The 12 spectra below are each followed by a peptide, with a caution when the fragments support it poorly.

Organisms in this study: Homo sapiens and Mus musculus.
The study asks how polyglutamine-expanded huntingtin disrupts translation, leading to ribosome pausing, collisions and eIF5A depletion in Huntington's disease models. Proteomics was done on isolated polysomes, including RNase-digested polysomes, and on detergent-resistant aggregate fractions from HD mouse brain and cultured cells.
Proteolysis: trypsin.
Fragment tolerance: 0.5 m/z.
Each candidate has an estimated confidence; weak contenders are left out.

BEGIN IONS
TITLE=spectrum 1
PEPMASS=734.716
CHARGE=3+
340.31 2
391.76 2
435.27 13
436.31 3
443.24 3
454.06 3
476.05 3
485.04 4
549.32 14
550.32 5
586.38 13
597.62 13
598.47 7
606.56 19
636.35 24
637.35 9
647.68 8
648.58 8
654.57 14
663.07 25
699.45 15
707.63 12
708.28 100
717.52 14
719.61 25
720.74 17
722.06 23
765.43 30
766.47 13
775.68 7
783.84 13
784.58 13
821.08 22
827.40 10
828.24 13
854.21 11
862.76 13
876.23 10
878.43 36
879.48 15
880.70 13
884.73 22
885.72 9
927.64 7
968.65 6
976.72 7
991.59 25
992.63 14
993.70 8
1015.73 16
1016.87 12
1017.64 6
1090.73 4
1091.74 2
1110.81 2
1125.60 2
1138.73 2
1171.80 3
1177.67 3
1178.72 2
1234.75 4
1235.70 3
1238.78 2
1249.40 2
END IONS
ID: [Carbamyl]-RKDPELWGSVLLESNPYR
Probability correct: 75%
Alternative assignments: RK[Carbamyl]DPELWGSVLLESNPYR (10%)
Localization is not certain.
Identified fragments, assuming the first: 435.27 = y3; 436.31 = y3+i; 443.24 = b3; 549.32 = y4; 550.32 = y4+i; 606.56 = b10(2+); 636.35 = y5; 637.35 = y5+i; 663.07 = b11(2+); 719.61 = b12(2+); 765.43 = y6; 766.47 = y6+i; 783.84 = b13(2+); 827.40 = b14(2+); 878.43 = y7; 879.48 = y7+i; 884.73 = b15(2+); 968.65 = b7; 991.59 = y8; 992.63 = y8+i; 1090.73 = y9; 1091.74 = y9+i; 1177.67 = y10; 1178.72 = y10+i; 1234.75 = y11; 1235.70 = y11+i

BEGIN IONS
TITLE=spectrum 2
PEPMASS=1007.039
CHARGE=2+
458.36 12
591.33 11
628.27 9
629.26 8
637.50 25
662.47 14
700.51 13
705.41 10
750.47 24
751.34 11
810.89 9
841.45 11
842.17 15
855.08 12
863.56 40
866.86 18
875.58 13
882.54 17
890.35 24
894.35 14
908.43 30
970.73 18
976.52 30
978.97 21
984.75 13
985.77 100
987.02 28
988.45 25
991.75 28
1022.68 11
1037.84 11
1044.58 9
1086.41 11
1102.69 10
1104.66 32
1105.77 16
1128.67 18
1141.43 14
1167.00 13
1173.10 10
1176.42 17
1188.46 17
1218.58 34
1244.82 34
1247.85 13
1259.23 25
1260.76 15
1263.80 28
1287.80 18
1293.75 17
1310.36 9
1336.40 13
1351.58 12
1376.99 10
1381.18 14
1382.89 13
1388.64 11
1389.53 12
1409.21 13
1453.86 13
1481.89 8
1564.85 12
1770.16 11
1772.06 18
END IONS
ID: unassigned

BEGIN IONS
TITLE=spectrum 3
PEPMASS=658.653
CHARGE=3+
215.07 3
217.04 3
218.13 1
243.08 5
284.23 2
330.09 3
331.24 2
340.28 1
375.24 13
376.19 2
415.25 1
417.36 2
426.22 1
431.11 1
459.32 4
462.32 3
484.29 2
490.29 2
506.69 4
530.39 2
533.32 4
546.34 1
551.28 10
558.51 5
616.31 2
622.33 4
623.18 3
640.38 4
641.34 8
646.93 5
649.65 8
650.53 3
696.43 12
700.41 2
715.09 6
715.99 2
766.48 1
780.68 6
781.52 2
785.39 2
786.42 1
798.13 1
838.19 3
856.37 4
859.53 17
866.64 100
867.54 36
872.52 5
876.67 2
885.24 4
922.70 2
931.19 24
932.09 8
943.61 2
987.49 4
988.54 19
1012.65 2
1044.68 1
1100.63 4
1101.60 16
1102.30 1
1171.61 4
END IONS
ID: IEGDMIVC[Carbamidomethyl]AAYAH[Carbamidomethyl]ELPK
Probability correct: 20%
Alternative assignments: IEGDMIVC[Carbamidomethyl]AAYAHE[Carbamidomethyl]LPK (10%)
Localization is not certain.
Identified fragments, assuming the first: 215.07 = a2; 243.08 = b2; 641.34 = b6-18; 715.09 = y12(2+); 780.68 = y13(2+); 838.19 = y14(2+); 866.64 = y15(2+); 931.19 = y16(2+)

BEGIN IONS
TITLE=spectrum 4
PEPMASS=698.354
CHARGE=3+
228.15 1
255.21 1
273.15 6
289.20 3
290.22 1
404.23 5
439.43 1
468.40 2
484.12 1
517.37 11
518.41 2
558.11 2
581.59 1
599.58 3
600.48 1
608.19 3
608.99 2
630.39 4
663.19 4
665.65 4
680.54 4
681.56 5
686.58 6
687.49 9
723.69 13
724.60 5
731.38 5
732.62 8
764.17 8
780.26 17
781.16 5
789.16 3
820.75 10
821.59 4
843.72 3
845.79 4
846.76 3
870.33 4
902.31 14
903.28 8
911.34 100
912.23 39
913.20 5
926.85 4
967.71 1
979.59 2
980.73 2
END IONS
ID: [Carbamidomethyl]-SQPFVDHVFTFTILDNR
Probability correct: 65%
Alternative assignments: nothing close
Identified fragments: 273.15 = b2; 289.20 = y2; 404.23 = y3; 517.37 = y4 or b4; 630.39 = y5; 723.69 = b12-18(2+) or b12-17(2+); 732.62 = b12(2+); 911.34 = y15(2+); 979.59 = y8; 980.73 = y8+i

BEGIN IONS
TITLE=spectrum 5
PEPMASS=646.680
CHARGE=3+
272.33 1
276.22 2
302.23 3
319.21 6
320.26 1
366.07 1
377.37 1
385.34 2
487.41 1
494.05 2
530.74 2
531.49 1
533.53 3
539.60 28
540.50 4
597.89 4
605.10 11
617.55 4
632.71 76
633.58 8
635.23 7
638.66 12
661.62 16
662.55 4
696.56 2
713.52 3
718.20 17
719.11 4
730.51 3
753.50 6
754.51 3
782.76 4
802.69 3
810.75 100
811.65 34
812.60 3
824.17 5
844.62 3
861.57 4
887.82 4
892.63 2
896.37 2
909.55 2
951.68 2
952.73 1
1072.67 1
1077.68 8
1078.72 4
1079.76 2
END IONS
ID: [Carbamyl]-FKGQILMPNIGYGSNKK
Probability correct: 65%
Alternative assignments: FK[Carbamyl]GQILMPNIGYGSNKK (25%)
Localization is not certain.
Identified fragments, assuming the first: 302.23 = b2-17; 319.21 = b2; 533.53 = y5; 539.60 = y10(2+); 605.10 = y11(2+); 617.55 = b5; 661.62 = y12(2+); 696.56 = y6; 713.52 = b6-17; 718.20 = y13(2+); 730.51 = b6; 753.50 = y7; 754.51 = y7+i; 810.75 = y15(2+); 844.62 = b7-17; 861.57 = b7; 1072.67 = b9; 1077.68 = y10; 1078.72 = y10+i

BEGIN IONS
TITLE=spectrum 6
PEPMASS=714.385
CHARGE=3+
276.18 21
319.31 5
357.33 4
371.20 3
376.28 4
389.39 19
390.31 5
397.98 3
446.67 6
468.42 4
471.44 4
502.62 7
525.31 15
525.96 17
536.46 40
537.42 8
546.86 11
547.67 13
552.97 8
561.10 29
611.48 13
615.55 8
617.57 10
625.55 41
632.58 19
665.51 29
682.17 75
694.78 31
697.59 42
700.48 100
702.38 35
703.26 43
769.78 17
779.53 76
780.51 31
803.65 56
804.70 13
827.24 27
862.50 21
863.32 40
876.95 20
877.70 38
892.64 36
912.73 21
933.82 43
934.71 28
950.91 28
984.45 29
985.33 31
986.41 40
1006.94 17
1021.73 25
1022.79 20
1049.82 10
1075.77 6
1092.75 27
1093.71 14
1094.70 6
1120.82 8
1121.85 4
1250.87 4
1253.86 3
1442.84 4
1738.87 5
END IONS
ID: no confident match

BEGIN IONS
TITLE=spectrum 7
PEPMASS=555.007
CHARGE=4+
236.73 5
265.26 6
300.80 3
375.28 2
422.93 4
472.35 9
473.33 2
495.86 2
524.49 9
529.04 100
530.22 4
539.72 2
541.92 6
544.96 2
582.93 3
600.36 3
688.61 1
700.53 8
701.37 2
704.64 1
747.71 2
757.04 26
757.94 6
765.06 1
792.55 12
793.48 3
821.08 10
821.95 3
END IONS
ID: no peptide assigned

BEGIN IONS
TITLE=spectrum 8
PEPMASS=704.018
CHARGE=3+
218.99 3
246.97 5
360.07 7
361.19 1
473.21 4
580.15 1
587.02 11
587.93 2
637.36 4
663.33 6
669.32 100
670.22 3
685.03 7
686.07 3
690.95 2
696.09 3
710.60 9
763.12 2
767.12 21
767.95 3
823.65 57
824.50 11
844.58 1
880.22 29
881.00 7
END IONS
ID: DMIILPEM[Carbamidomethyl]VGSMVGVYNGK
Probability correct: 15%
Alternative assignments: DMIILPEMVGSM[Carbamidomethyl]VGVYNGK (15%); DMIILPE[Carbamidomethyl]MVGSMVGVYNGK (5%)
Localization is not certain.
Identified fragments, assuming the first: 218.99 = a2; 246.97 = b2; 360.07 = b3; 361.19 = b3+i; 473.21 = b4; 580.15 = y5; 637.36 = y6

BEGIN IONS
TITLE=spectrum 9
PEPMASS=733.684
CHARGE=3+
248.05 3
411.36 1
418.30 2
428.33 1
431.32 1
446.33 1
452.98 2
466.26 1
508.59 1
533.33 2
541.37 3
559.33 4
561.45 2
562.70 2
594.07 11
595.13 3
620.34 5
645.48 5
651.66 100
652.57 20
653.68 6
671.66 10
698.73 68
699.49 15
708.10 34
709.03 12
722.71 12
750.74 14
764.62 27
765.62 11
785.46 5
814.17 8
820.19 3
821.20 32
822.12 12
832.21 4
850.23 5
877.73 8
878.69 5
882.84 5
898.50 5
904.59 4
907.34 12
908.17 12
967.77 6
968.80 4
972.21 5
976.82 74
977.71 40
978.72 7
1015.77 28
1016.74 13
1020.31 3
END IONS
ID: C[Carbamidomethyl]SPTLLLLN[Deamidated]GQAAC[Carbamidomethyl]HMAQGR
Probability correct: 85%
Alternative assignments: C[Carbamidomethyl]SPTLLLLNGQ[Deamidated]AAC[Carbamidomethyl]HMAQGR (10%)
Localization is not certain.
Modified residues: carbamidomethylation on C1, deamidation on N9 and carbamidomethylation on C14
Intensity explained: 48%
Identified fragments, assuming the first: 248.05 = b2; 431.32 = y4; 541.37 = b5-18; 559.33 = b5; 594.07 = y11(2+); 651.66 = y12(2+) or y18(3+); 708.10 = y13(2+); 750.74 = b14(2+); 764.62 = y14(2+); 785.46 = b7; 821.20 = y15(2+); 877.73 = y16(2+); 898.50 = b8; 976.82 = y18(2+); 1020.31 = y19(2+)

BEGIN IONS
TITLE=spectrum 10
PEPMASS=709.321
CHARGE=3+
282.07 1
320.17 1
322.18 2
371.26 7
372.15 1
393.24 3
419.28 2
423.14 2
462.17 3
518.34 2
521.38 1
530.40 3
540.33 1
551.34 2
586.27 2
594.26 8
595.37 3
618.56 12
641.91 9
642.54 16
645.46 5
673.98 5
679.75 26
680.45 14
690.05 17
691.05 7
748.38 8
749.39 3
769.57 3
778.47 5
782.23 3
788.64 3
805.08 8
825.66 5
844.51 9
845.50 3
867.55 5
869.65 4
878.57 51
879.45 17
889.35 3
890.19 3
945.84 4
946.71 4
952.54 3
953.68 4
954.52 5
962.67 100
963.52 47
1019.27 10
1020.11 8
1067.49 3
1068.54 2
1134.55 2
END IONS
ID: TDKSSASAPDVDDPEAFPALA + a sodium ion in place of a proton (+21.982 Da) (site open)
Probability correct: 90%
Alternative assignments: nothing close
Identified fragments: 371.26 = y4; 372.15 = y4+i; 518.34 = y5; 530.40 = b11(2+); 645.46 = b13(2+); 748.38 = b8; 749.39 = b8+i; 769.57 = b15(2+); 805.08 = b16(2+); 878.57 = b17(2+); 952.54 = y9; 962.67 = b19(2+); 1019.27 = b20(2+); 1067.49 = y10; 1068.54 = y10+i

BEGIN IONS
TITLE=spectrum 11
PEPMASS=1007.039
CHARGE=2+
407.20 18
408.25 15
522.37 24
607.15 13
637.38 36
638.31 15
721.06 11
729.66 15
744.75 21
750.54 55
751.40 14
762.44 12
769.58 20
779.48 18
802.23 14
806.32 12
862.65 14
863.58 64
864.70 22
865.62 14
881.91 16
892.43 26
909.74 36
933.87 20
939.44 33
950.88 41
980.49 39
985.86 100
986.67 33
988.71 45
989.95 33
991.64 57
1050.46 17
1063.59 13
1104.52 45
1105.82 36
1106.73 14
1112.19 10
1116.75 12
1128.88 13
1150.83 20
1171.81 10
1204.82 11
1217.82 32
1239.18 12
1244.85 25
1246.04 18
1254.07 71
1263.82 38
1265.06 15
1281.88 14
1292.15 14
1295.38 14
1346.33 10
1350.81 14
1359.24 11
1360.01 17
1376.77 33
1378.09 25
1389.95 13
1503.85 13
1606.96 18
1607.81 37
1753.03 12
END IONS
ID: no peptide assigned

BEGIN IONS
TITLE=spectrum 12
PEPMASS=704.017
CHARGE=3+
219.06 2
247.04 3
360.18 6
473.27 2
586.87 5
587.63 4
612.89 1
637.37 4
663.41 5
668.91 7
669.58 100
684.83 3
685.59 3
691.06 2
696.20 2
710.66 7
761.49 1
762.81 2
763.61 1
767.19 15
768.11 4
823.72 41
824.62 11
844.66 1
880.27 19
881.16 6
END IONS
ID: DMIILPEM[Carbamidomethyl]VGSMVGVYNGK
Probability correct: 15%
Alternative assignments: DMIILPEMVGSM[Carbamidomethyl]VGVYNGK (15%); DMIILPE[Carbamidomethyl]MVGSMVGVYNGK (5%)
Localization is not certain.
Identified fragments, assuming the first: 247.04 = b2; 360.18 = b3; 473.27 = b4; 637.37 = y6